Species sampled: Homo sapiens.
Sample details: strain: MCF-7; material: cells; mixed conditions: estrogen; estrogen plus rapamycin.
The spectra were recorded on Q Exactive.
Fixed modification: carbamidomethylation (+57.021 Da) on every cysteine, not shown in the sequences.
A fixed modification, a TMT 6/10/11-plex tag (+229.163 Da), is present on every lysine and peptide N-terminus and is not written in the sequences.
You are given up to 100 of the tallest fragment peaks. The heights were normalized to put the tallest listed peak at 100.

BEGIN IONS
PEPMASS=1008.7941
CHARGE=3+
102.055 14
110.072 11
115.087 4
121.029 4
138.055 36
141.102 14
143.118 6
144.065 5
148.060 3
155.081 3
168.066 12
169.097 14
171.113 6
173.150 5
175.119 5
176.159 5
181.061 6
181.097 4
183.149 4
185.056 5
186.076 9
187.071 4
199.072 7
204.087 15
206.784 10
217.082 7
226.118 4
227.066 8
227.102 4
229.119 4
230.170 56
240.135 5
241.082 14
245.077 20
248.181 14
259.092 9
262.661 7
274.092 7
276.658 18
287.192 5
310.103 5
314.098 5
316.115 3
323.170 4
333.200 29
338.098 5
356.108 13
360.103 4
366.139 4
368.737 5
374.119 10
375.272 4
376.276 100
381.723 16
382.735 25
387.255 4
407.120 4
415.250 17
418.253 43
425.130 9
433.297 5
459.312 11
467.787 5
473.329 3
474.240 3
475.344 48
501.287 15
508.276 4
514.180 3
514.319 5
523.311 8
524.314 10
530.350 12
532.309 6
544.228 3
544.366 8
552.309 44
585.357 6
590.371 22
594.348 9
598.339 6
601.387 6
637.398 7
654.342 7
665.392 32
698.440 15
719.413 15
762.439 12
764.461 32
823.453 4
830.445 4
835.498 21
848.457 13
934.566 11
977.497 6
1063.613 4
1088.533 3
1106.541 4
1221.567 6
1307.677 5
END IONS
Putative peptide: GQHLVAVEEDAES[Phospho]EDEEEEDVK
Confidence: confident, 99%
Modified residues: phosphorylation on S13
Elemental formula: C117[13C]8H197N28[15N]2O54P
Matched intensity: 64%
From protein: Nucleophosmin (NPM1, P06748)
Location: 113-134
Species: Homo sapiens
Residues whose order the peaks leave open: E9-D10, A11-E14
Peak annotations:
  376.276 y1
  230.170 cleaved tag
  475.344 y2
  552.309 b3
  418.253 b6^2
  764.461 b5
  665.392 b4
  333.200 b4^2
  382.735 b5^2
  590.371 y3
  835.498 b6
  245.077 internal-ED
  276.658 b3^2
  415.250 b2
  719.413 y4
  241.082 internal-EE-18
  102.055 immonium E
  356.108 internal-EED-18
  848.457 y5
  934.566 b7
  110.072 immonium H
  524.314 a3
  374.119 internal-EED
  259.092 internal-EE
  227.066 internal-ED-18
  654.342 b10^2
  637.398 a4
  217.082 internal-ED-28
  1221.567 y8
  171.113 internal-VA
  532.309 b8^2
  143.118 internal-VA-28
  977.497 y6
  287.192 b1
  467.787 b7^2
  1307.677 b10
  387.255 a2
  1106.541 y7
  1063.613 b8
  187.071 internal-DA
  229.119 internal-VE
  830.445 y5-18
  1088.533 y7-18
  316.115 internal-EDA